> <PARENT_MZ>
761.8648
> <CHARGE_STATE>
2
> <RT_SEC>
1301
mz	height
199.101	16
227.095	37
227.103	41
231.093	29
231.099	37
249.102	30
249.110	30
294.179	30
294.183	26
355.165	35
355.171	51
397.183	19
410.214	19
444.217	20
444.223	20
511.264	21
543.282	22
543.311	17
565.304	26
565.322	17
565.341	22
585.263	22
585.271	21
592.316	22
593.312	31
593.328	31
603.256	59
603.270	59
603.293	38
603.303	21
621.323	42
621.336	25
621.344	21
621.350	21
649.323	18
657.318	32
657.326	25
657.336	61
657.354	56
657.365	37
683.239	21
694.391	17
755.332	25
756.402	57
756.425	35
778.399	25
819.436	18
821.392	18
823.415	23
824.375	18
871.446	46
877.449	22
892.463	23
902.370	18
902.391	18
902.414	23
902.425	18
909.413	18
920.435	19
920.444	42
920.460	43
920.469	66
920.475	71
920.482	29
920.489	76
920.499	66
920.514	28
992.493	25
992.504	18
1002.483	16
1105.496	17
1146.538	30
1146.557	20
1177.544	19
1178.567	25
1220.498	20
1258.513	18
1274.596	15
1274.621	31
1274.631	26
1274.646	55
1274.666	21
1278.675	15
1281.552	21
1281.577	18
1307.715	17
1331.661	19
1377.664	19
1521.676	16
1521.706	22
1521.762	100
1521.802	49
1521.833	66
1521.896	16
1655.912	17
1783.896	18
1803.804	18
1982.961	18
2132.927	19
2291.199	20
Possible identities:
#1 TPEPPVPCVPEQTE	0.90
Formula: C66H103N15O24S
Error: +8.5 ppm
Share of listed intensity explained: 15%
Bond coverage: 5 of 13
Protein: Programmed cell death protein 1 (PDCD1, Q15116)
Residues: 234-247
Stretches of unproven order: T1-V6, P7-C8, P10-E11, T13-E14
Assignments: 603.256: y5 | 920.460: b9 | 621.323: b6 | 231.099: y2-H2O | 593.328: a6 | 1274.621: b12 | 249.110: y2 | 1178.567: y11-NH3 | 892.463: a9 | 585.263: y5-H2O | 603.303: b6-H2O | 1146.557: b11 | 1177.544: y11-H2O | 902.391: y8 | 821.392: b8

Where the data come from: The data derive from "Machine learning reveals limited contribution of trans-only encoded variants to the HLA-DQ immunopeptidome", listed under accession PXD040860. Organism(s): Homo sapiens. Prep note: protease digestion skipped. Data acquired on TripleTOF 5600.